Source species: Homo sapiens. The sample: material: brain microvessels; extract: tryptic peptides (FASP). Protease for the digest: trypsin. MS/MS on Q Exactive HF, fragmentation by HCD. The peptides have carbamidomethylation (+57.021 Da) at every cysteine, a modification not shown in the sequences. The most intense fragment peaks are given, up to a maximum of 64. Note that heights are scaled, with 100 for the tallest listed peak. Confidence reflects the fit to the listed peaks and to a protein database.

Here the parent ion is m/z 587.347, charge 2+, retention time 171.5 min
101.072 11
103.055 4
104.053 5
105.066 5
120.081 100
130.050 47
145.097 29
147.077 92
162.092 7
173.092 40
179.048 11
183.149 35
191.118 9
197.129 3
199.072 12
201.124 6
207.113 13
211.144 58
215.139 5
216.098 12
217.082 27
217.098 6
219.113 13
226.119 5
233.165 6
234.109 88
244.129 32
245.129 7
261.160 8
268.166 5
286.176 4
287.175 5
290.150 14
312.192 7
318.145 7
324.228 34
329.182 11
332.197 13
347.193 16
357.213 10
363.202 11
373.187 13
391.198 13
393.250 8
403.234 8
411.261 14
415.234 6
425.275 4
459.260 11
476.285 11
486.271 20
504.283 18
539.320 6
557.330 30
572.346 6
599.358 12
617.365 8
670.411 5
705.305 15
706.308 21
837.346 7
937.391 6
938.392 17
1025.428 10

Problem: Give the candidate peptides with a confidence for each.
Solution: TAAFLLPILSQ (0.99)

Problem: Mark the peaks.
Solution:
y1 147.077
y2 234.109
y3 347.193
y5 557.330
y6 670.411
b2 173.092
b3 244.129
b4 391.198
b5 504.283
b6 617.365
y1-NH3 130.050
y2-H2O 216.098
y2-NH3 217.082
y3-H2O 329.182
y5-H2O 539.320
b3-H2O 226.119
b4-H2O 373.187
b5-H2O 486.271
b6-H2O 599.358
a2 145.097
a4 363.202
a5 476.285
int(LP-CO) 183.149
int(AF-CO) 191.118
int(LS) 201.124
int(LP) 211.144
int(AF) 219.113
int(FL-CO) 233.165
int(FL) 261.160
int(AAF) 290.150
int(LLP) 324.228
int(AFL) 332.197
int(AAFL) 403.234
int(PILS) 411.261
imm(Q) 101.072
imm(F) 120.081

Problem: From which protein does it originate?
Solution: ATP-dependent RNA helicase DDX3X (DDX3X, O00571), residues 231 to 241; it is shared, with other genes numbering 1.

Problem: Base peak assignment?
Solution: At m/z 120.081 the ion is imm(F), which denotes the immonium ion of phenylalanine.

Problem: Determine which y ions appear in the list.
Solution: y1, y2, y3, y5 and y6.